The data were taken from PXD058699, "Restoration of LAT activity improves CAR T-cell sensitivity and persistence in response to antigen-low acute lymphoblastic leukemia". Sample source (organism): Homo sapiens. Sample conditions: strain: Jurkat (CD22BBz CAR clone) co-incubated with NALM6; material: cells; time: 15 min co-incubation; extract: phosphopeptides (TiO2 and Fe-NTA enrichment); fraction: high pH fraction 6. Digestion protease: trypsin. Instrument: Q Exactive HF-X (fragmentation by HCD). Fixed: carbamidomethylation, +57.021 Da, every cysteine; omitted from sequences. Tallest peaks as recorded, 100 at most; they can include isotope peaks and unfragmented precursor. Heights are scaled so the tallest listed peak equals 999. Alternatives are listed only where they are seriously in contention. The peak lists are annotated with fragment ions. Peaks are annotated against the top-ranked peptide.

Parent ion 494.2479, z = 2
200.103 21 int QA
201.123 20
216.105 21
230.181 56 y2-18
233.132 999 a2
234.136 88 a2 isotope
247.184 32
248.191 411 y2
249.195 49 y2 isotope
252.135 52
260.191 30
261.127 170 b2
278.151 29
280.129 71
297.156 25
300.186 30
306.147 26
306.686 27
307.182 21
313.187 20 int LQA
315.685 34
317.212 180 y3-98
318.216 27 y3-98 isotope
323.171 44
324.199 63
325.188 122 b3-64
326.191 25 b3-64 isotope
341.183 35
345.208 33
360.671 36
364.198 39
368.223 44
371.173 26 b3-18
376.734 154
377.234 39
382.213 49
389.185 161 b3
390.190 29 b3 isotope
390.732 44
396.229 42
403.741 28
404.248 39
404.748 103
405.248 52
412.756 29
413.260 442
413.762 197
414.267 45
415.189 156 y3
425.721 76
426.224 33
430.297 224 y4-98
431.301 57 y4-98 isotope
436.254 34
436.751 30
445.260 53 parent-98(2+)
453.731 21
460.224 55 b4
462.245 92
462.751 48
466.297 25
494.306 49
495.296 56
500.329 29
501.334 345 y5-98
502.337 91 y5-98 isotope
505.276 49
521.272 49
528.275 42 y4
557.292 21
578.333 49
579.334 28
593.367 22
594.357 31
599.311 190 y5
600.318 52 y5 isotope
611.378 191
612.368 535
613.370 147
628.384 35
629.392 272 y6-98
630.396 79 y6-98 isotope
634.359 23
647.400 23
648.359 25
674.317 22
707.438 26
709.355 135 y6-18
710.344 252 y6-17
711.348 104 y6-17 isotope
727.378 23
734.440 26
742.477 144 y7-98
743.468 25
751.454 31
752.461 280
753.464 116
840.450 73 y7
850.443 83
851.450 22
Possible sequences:
- M(ox)LQAIS(ph)PK(+4) (95%)
- M(ox)LQALS(ph)PK(+4) (5%)
Modified residues: oxidation on M1, phosphorylation on S6 and a SILAC label on K8
Chemical formula: C39H67[2H]4N10O15PS
Matched intensity: 52%
Cleavages seen: 6 of 7
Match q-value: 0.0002
Observed mass: 986.481 Da
Residues the ladder does not order: P7-K8